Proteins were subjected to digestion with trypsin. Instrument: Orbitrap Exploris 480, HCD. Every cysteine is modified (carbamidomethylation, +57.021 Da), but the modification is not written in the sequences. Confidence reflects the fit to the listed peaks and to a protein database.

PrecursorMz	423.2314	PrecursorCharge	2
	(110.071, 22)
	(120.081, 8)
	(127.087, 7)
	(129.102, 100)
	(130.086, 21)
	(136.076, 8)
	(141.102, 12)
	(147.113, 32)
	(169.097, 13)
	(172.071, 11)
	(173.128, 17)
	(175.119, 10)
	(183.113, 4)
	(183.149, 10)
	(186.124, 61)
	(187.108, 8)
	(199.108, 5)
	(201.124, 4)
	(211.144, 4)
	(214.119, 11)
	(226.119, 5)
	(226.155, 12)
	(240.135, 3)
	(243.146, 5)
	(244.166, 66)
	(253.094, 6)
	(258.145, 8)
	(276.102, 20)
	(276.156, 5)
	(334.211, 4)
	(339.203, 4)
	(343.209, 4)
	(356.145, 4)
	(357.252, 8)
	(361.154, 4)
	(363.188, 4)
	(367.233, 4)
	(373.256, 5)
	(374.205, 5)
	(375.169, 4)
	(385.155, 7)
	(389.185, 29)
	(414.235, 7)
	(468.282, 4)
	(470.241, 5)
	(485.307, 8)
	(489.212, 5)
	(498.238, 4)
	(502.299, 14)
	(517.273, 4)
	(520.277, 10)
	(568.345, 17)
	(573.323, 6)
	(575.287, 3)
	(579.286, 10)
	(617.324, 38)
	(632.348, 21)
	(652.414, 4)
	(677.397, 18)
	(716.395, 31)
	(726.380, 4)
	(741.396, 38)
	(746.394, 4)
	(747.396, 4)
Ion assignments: {"y1": 147.113, "y2": 244.166, "y3": 357.252, "y4": 485.307, "y5": 632.348, "b2": 214.119, "b3": 361.154, "b4": 489.212, "y1-H2O": 129.102, "y1-NH3": 130.086, "y2-H2O": 226.155, "y4-NH3": 468.282, "y5-CH4SO": 568.345, "a2": 186.124, "QIP internal": 339.203, "VM(+15.99)Q internal": 375.169, "M(+15.99)QI internal": 389.185}
Sequences that fit: {"NVM(+15.99)QIPK": "confident, 99%"}
Mods: oxidation on M3
Molecular formula: C36H64N10O11S
Precursor error: +0.7 ppm
Share of listed intensity explained: 48%
Backbone bonds with an ion: 5 of 6
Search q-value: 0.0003
Residues the ladder does not order: N1-V2